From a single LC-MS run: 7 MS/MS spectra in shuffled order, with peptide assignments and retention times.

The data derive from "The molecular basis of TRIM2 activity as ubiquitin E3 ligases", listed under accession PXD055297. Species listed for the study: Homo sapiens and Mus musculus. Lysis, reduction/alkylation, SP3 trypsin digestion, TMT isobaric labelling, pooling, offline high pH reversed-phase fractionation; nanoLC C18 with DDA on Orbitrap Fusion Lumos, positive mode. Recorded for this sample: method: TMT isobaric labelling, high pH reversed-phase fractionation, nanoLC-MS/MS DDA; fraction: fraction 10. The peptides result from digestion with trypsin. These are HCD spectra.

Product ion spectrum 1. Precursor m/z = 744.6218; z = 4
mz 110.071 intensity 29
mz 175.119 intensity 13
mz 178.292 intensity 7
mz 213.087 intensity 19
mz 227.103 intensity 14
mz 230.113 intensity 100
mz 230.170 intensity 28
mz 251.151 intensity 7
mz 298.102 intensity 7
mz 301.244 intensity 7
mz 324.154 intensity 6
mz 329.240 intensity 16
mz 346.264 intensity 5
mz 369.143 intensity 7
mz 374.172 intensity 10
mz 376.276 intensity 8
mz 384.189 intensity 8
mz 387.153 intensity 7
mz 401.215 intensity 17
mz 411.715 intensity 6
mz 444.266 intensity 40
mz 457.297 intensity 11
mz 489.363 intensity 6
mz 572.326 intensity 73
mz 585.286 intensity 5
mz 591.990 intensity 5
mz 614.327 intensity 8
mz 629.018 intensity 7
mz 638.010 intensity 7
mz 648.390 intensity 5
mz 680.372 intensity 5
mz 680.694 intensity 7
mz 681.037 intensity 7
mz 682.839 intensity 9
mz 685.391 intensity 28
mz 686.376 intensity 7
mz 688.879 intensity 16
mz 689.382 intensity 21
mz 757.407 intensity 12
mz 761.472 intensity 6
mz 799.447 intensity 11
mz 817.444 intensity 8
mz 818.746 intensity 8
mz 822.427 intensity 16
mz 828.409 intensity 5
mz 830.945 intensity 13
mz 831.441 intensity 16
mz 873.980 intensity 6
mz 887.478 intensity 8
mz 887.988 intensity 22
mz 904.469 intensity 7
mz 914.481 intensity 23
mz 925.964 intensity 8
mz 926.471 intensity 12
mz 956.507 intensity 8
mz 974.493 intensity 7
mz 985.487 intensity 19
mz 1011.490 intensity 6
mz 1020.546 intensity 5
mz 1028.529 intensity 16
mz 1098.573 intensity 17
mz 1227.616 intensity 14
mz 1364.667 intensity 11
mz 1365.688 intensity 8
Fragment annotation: y1 +R at 175.119; y3 +PE at 401.215; y5 +NV at 614.327; y7 +HA at 822.427; y7 2+ at 411.715; y8 +Y at 985.487; y9 +I at 1098.573; y10 +E at 1227.616; y11 +H at 1364.667; y11 2+ at 682.839; y15 2+ at 925.964; y16 2+ +P at 974.493; b1 +[TMT6plex]-V at 329.240; b2 +Q at 457.297; b3 +D at 572.326; b5 +IN at 799.447; b6 +D at 914.481; b7 +N at 1028.529; y3-NH3 at 384.189; b7-NH3 at 1011.490; a1 at 301.244; int. PE at 227.103; int. LH at 251.151; int. PPE at 324.154; int. PEF at 374.172; immonium H at 110.071; intact tag at 230.170; y15 2+ M+1 at 926.471
Call: [TMT6plex]-VQDINDNPPEFLHEIYHANVPER (confidence 90%)
Eluted at 75.6 min

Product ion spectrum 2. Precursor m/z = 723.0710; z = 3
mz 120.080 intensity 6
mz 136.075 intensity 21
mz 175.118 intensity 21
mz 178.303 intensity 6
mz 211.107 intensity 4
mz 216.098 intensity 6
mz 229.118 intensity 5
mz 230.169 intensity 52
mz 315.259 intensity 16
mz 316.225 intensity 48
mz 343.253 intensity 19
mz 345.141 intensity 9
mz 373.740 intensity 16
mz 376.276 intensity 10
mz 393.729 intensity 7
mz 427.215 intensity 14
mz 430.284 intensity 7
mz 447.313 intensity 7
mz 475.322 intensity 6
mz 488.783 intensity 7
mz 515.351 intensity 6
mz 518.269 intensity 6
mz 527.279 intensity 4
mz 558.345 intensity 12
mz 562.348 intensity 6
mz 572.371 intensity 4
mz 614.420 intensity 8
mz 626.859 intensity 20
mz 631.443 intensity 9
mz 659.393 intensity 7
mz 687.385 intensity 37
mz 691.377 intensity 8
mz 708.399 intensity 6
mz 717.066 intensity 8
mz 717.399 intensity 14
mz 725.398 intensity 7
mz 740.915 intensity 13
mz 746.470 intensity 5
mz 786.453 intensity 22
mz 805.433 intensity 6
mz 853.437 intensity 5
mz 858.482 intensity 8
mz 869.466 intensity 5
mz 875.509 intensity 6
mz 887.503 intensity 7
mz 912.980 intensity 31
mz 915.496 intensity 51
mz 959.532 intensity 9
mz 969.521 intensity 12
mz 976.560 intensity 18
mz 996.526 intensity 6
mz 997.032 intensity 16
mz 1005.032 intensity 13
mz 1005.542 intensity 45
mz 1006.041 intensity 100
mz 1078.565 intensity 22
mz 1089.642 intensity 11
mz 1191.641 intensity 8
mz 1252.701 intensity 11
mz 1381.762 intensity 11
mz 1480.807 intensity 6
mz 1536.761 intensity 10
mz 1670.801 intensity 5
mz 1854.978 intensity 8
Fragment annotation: y1 +R at 175.118; y3 +VK[TMT6plex] at 631.443; y3 2+ at 316.225; y4 +D at 746.470; y4 2+ at 373.740; y5 +E at 875.509; y6 +T at 976.560; y6 2+ at 488.783; y7 +L at 1089.642; y8 +Y at 1252.701; y8 2+ at 626.859; y9 2+ +E at 691.377; y10 +V at 1480.807; y10 2+ at 740.915; y11 2+ +E at 805.433; y12 2+ +Q at 869.466; y13 2+ +S at 912.980; b1 +[TMT6plex]-L at 343.253; b2 +S at 430.284; b3 +Q at 558.345; b4 +E at 687.385; b5 +V at 786.453; b6 +E at 915.496; b7 +Y at 1078.565; b8 +L at 1191.641; b11 +TED at 1536.761; y2-NH3 at 515.351; y3-NH3 at 614.420; y5-NH3 at 858.482; y6-NH3 at 959.532; a1 at 315.259; a4 at 659.393; a6 at 887.503; precursor-H2O 3+ at 717.066; precursor-NH3 3+ at 717.399; int. EV-H2O at 211.107; int. SQ at 216.098; int. EV at 229.118; int. SQE at 345.141; immonium Y at 136.075; intact tag at 230.169
Call: [TMT6plex]-LSQEVEYLTEDVK[TMT6plex]R (confidence 99%)
Eluted at 82.9 min

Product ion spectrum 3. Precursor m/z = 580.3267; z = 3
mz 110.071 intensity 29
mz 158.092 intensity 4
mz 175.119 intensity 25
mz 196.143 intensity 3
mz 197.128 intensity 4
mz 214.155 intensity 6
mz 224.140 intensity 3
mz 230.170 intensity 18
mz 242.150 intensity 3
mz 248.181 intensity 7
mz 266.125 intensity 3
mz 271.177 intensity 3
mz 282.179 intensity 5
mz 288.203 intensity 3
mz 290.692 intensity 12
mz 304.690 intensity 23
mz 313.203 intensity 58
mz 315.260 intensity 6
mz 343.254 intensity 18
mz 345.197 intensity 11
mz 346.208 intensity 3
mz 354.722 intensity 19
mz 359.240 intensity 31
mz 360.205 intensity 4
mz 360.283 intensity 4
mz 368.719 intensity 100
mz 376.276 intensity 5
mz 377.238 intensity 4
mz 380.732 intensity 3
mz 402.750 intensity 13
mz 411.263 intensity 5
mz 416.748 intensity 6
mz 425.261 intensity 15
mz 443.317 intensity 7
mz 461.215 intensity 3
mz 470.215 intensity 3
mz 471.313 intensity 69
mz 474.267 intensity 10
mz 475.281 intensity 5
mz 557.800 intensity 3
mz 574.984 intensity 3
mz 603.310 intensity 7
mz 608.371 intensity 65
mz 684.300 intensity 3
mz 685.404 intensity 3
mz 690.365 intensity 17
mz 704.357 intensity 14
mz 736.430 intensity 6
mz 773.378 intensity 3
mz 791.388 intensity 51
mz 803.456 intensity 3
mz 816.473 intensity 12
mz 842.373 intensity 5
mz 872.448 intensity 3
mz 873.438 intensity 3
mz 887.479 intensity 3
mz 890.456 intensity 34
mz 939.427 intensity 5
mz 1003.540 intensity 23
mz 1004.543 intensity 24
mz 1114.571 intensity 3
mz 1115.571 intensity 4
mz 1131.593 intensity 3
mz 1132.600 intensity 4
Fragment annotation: y1 +R at 175.119; y2 +L at 288.203; y3 +A at 359.240; y4 +D at 474.267; y5 +E at 603.310; y6 +T at 704.357; y7 +S at 791.388; y8 +V at 890.456; y9 +L at 1003.540; y10 +Q at 1131.593; b1 +[TMT6plex]-L at 343.254; b2 +Q at 471.313; b3 +H at 608.371; b3 2+ at 304.690; b4 +Q at 736.430; b4 2+ at 368.719; b5 2+ +L at 425.261; y1-NH3 at 158.092; y2-NH3 at 271.177; y7-H2O at 773.378; y8-H2O at 872.448; y8-NH3 at 873.438; y10-NH3 at 1114.571; b4-NH3 2+ at 360.205; b5-NH3 2+ at 416.748; a1 at 315.260; a2 at 443.317; int. QL-CO at 214.155; int. QL at 242.150; int. QH at 266.125; immonium H at 110.071; intact tag at 230.170; y9 M+1 at 1004.543
Call: [TMT6plex]-LQHQLVSTEDALR (confidence 99%)
Eluted at 51.3 min

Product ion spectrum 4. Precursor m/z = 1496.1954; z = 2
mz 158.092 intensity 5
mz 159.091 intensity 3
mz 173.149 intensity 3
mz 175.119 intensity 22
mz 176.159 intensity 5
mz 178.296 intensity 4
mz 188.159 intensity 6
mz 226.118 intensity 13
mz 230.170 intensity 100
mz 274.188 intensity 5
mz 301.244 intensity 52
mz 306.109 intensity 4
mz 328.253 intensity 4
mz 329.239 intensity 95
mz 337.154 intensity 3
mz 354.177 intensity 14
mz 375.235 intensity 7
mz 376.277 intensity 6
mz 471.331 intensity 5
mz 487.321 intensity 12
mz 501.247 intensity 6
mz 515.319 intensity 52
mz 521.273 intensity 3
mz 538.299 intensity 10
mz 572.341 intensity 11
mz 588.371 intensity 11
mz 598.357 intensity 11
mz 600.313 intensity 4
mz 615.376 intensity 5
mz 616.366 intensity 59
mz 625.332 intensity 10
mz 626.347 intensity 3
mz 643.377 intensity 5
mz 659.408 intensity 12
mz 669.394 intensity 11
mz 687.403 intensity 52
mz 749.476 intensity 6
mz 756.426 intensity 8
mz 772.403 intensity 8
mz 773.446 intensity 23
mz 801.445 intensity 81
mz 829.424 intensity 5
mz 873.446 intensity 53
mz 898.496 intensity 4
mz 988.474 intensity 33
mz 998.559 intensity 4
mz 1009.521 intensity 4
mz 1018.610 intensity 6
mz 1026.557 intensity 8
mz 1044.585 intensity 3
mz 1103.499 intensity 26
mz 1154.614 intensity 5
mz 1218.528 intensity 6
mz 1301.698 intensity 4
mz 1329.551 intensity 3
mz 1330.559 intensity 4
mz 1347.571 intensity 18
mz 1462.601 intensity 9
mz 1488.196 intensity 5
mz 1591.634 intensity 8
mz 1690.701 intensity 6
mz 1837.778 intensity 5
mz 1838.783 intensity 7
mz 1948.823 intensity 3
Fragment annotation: y1 +R at 175.119; y2 +V at 274.188; y3 +T at 375.235; y4 +Y at 538.299; y5 +S at 625.332; y6 +F at 772.403; y7 +T at 873.446; y8 +D at 988.474; y9 +D at 1103.499; y10 +D at 1218.528; y11 +E at 1347.571; y12 +D at 1462.601; y13 +E at 1591.634; y14 +V at 1690.701; y15 +F at 1837.778; b1 +[TMT6plex]-V at 329.239; b2 +W at 515.319; b3 +T at 616.366; b4 +A at 687.403; b5 +N at 801.445; b6 +P at 898.496; b7 +Q at 1026.557; b8 +Q at 1154.614; y1-NH3 at 158.092; y4-NH3 at 521.273; y11-H2O at 1329.551; y16-NH3 at 1948.823; b3-H2O at 598.357; b4-H2O at 669.394; a1 at 301.244; a2 at 487.321; a3 at 588.371; a4 at 659.408; a5 at 773.446; a7 at 998.559; int. PQ at 226.118; int. PQQ at 354.177; int. PQQF at 501.247; int. PQQFV at 600.313; immonium W at 159.091; intact tag at 230.170; y11-H2O M+1 at 1330.559; y15 M+1 at 1838.783
Call: [TMT6plex]-VWTANPQQFVEDEDDDTFSYTVR (confidence 99%)
Eluted at 85.7 min

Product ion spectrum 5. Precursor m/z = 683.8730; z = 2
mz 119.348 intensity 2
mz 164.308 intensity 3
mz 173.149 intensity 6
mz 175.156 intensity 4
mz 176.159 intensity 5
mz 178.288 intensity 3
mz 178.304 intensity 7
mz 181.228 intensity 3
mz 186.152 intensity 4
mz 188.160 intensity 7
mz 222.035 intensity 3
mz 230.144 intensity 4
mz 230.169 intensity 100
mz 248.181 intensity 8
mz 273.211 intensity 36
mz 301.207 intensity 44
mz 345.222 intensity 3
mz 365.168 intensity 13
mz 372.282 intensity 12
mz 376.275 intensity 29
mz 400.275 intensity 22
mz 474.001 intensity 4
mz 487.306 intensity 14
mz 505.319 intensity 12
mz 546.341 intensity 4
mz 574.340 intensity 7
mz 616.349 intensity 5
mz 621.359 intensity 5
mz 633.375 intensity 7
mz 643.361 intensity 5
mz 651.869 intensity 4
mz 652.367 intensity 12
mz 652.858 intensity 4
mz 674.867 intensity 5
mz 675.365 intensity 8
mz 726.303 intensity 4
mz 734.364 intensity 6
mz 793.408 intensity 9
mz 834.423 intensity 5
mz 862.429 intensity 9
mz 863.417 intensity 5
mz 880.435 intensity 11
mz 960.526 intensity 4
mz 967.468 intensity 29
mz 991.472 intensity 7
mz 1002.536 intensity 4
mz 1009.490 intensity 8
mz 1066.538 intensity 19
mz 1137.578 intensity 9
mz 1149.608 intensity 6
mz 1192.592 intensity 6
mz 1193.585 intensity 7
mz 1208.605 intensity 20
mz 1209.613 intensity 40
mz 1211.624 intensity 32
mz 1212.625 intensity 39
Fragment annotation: y1 +K[TMT6plex] at 376.275; y2 +E at 505.319; y3 +Q at 633.375; y4 +C[Carbamidomethyl] at 793.408; y5 +S at 880.435; y6 +S at 967.468; y7 +V at 1066.538; b1 +[TMT6plex]-A at 301.207; b2 +V at 400.275; b3 +S at 487.306; b4 +S at 574.340; b5 +C[Carbamidomethyl] at 734.364; b6 +Q at 862.429; b7 +E at 991.472; y3-NH3 at 616.349; y5-NH3 at 863.417; a1 at 273.211; a2 at 372.282; a4 at 546.341; precursor-H2O 2+ at 674.867; precursor-NH3 2+ at 675.365; intact tag at 230.169
Call: [TMT6plex]-AVSSC[Carbamidomethyl]QEK[TMT6plex] (confidence 99%)
Eluted at 20.4 min

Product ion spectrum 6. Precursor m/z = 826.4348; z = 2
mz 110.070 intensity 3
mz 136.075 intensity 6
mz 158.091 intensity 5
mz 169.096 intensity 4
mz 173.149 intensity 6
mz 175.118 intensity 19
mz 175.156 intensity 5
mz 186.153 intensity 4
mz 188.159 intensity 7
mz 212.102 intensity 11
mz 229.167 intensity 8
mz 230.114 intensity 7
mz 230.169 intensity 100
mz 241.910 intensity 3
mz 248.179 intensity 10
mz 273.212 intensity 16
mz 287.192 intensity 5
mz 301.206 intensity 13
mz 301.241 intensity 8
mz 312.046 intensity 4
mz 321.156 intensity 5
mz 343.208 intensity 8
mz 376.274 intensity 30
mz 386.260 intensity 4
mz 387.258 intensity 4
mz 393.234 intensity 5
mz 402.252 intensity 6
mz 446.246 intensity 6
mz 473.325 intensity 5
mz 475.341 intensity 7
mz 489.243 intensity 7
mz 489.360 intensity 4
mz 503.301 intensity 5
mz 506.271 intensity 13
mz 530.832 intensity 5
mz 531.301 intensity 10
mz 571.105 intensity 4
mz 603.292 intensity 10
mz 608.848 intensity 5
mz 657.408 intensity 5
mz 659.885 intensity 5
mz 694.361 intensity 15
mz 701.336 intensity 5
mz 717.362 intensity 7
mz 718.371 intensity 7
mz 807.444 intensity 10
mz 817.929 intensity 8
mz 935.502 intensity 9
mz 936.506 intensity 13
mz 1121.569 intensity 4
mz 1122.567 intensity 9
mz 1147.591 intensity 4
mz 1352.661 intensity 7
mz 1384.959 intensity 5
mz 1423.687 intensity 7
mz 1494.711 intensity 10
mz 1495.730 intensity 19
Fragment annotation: y1 +R at 175.118; y4 +PAY at 506.271; y6 +PN at 717.362; y9 +YLQ at 1121.569; b1 +[TMT6plex]-A at 301.206; b2 +T at 402.252; b3 +E at 531.301; b4 +Y at 694.361; b5 +L at 807.444; b6 +Q at 935.502; y1-NH3 at 158.091; y2-NH3 at 321.156; y4-NH3 at 489.243; y5-NH3 at 603.292; a1 at 273.212; a3 at 503.301; precursor-NH3 2+ at 817.929; immonium Y at 136.075; intact tag at 230.169
Call: [TMT6plex]-ATEYLQPNPAYR (confidence 99%)
Eluted at 47.2 min

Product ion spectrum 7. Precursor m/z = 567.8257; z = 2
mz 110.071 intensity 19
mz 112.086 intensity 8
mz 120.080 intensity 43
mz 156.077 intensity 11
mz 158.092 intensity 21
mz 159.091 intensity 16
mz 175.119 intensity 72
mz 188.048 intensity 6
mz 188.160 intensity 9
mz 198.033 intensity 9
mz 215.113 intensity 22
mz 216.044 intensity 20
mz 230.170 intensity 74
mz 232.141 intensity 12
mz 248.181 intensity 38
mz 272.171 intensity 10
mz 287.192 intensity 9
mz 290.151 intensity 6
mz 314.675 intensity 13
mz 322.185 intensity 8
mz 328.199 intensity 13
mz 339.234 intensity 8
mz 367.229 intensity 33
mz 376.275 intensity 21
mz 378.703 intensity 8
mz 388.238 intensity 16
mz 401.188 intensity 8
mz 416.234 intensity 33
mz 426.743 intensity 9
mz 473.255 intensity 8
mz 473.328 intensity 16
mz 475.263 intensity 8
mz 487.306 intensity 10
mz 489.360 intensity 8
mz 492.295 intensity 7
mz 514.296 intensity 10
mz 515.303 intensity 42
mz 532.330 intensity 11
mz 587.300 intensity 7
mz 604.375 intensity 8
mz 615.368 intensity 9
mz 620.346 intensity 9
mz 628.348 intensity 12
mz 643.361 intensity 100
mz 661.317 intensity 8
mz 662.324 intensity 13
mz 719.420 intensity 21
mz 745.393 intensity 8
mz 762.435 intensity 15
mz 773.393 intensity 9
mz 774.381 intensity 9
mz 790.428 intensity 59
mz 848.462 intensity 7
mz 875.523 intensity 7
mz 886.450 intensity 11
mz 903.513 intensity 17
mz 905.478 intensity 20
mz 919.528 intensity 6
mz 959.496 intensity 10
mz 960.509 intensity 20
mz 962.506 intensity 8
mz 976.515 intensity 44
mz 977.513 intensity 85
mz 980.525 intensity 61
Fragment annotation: y1 +R at 175.119; y2 +G at 232.141; y4 +FL at 492.295; y5 +Q at 620.346; y6 +V at 719.420; y7 +E at 848.462; b1 +[TMT6plex]-G at 287.192; b2 +E at 416.234; b3 +V at 515.303; b4 +Q at 643.361; b5 +F at 790.428; b6 +L at 903.513; y1-NH3 at 158.092; y2-NH3 at 215.113; y3-NH3 at 328.199; y4-NH3 at 475.263; a2 at 388.238; a3 at 487.306; a4 at 615.368; a5 at 762.435; a6 at 875.523; immonium R-NH3 at 112.086; immonium F at 120.080; intact tag at 230.170
Call: [TMT6plex]-GEVQFLGR (confidence 99%)
Eluted at 48.3 min